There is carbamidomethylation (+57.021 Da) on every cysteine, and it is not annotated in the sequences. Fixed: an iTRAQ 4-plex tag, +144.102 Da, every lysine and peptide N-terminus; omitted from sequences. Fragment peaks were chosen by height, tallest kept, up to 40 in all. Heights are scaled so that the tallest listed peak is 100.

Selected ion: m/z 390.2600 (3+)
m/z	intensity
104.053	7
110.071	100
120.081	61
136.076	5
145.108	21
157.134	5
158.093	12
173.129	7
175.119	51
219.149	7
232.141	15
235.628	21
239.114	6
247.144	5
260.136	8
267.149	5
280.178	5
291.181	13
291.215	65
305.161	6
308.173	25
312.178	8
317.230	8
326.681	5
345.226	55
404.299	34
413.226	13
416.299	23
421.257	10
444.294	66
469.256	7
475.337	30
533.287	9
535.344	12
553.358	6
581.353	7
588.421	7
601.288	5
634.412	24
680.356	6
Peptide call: SLVHLALK
Certainty: secure, 99%
Modified residues: only the fixed ones
Elemental formula: C49[13C]6H97N13[15N]2O12
Calculated monoisotopic mass: 1167.7583 Da
Error: -0.1 ppm
Share of listed intensity explained: 59%
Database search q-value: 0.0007
Protein match: Maestro heat-like repeat-containing protein family member 1 (Mroh1, E0CZ22)
Observed mass: 1167.758 Da
Residues the ladder does not order: none
Labelled peaks: 291.215 y(1) | 404.299 y(2) | 475.337 y(3) | 588.421 y(4) | 232.141 b(1) | 345.226 b(2) | 444.294 b(3) | 581.353 b(4) | 291.181 b(4)++ | 317.230 a(2) | 416.299 a(3) | 553.358 a(4) | 421.257 int(VHLA) | 110.071 H immonium | 145.108 tag ion

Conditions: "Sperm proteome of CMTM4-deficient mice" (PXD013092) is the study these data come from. Species: Mus musculus. Experimental condition: material: sperm; itraq mix: Cmtm4 knockout and wild type. For digestion, trypsin was used. Recorded on Q Exactive.